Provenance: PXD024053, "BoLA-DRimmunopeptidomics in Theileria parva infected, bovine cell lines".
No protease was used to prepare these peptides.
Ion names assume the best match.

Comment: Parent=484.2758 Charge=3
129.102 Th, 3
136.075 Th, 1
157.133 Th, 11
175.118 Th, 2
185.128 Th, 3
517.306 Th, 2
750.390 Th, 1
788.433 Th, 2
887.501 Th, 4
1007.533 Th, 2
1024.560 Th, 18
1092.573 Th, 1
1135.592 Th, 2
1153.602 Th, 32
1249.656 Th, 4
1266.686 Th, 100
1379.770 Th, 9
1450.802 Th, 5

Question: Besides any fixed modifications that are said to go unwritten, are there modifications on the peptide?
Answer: No, nothing to report.

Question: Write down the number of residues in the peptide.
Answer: Residues: 13.

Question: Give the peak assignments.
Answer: y(1) 175.118; y(5) 517.306; y(7) 788.433; y(8) 887.501; y(9) 1024.560; y(10) 1153.602; y(11) 1266.686; y(12) 1379.770; b(2) 185.128; y(9)-NH3 1007.533; y(10)-H2O 1135.592; y(11)-NH3 1249.656; a(2) 157.133; precursor 1450.802

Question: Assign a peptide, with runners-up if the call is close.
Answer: AIIEHVRDGSVVR
ID confidence: 99%
Also possible: none

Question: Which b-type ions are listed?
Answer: b2.

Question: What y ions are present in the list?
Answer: y1, y5, y7, y8, y9, y10, y11 and y12.